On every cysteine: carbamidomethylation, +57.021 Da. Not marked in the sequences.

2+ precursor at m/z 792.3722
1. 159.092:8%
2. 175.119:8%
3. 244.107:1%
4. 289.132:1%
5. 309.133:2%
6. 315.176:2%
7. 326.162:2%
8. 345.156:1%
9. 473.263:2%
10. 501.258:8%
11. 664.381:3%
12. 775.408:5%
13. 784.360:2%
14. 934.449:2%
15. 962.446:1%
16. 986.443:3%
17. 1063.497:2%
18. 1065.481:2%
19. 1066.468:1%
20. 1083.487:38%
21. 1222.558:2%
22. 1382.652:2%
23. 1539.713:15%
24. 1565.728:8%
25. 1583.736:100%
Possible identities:
  TGWRPGSGYTNTMR, 90%
Modifications: none
Monoisotopic mass: 1582.7311 Da
Precursor error: -0.8 ppm
Backbone bonds with an ion: 6 of 13
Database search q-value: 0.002
Observed mass: 1582.730 Da
Termini: one end was not made by the enzyme
Peak labels: W immonium 159.092, y1 175.119, y2-17 289.132, b3 345.156, a4 473.263, b4 501.258, a9 934.449, b9 962.446, y9 986.443, b10 1063.497, y10-18 1065.481, y10-17 1066.468, y10 1083.487, y11-17 1222.558, precursor 1583.736

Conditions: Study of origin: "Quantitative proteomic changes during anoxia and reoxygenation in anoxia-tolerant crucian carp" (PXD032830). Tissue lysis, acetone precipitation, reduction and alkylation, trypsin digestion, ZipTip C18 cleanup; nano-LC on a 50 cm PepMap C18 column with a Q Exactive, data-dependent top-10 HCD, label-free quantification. The proteins were cleaved with trypsin. Measured on Q Exactive.